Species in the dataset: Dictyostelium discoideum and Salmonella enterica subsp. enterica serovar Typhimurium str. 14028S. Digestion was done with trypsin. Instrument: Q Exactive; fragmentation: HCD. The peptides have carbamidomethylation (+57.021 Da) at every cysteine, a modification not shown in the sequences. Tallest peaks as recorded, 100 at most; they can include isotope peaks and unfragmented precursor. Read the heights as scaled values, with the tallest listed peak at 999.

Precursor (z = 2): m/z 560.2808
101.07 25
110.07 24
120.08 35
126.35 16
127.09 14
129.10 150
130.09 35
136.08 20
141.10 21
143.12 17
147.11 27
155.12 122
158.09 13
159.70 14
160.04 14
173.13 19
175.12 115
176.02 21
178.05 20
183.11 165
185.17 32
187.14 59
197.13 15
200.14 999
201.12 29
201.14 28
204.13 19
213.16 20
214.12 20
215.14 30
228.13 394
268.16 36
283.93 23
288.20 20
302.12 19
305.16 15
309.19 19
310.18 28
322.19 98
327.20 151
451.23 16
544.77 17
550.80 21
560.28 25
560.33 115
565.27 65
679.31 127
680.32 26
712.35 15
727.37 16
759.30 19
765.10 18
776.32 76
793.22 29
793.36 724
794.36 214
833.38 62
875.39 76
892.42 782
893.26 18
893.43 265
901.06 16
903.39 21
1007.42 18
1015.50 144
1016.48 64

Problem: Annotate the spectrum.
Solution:
120.08,immonium F
158.09,y(1)-17
175.12,y(1)
185.17,int LV-28
200.14,a(2)
201.14,a(2) isotope
213.16,int LV
214.12,int VN
228.13,b(2)
309.19,b(3)-18
310.18,b(3)-17
322.19,y(2)
327.20,b(3)
451.23,y(3)
560.28,precursor^2
565.27,y(4)
679.31,y(5)
680.32,y(5) isotope
776.32,y(6)-17
793.36,y(6)
794.36,y(6) isotope
875.39,y(7)-17
892.42,y(7)
893.43,y(7) isotope

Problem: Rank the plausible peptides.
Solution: NLVNNNEFR (very high)

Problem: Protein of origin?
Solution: WD40 repeat-containing protein (utp18, Q55BA1, Dictyostelium discoideum), residues 165 to 173.